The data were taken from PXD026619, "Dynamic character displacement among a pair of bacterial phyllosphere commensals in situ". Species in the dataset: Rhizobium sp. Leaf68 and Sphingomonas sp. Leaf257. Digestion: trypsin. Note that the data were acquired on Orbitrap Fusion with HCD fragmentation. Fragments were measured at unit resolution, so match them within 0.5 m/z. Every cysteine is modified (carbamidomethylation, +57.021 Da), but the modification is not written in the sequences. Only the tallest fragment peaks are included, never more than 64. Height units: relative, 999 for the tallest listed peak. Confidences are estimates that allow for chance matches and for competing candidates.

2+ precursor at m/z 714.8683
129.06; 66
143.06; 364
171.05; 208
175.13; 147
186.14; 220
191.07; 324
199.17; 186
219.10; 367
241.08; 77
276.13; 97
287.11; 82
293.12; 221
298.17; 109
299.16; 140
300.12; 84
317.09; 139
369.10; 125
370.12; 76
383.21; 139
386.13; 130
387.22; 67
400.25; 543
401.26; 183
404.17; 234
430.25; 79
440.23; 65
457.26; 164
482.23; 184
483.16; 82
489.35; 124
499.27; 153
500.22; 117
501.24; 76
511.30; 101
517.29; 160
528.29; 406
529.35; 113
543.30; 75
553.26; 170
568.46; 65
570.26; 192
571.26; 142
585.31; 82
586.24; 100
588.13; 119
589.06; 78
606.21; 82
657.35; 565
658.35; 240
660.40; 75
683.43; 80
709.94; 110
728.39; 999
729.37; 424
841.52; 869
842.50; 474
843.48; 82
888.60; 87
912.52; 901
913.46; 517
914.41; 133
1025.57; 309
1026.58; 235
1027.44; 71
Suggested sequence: SMGQLALAEQPQR 99%
Modified residues: none
Chemical formula: C59H101N19O20S
Theoretical neutral mass: 1427.7191 Da
Share of listed intensity explained: 68%
Cleavages seen: 10 of 12
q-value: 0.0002
Annotated peaks: 175.13 y1; 191.07 a2; 219.10 b2; 276.13 b3; 383.21 y3-NH3; 386.13 b4-H2O; 400.25 y3; 401.26 y3 isotope; 404.17 b4; 489.35 a5; 499.27 b5-H2O; 511.30 y4-NH3; 517.29 b5; 528.29 y4; 529.35 y4 isotope; 568.46 y10-H2O^2; 570.26 b6-H2O; 657.35 y5; 658.35 y5 isotope; 683.43 b7-H2O; 728.39 y6; 729.37 y6 isotope; 841.52 y7; 842.50 y7 isotope; 912.52 y8; 913.46 y8 isotope; 1025.57 y9; 1026.58 y9 isotope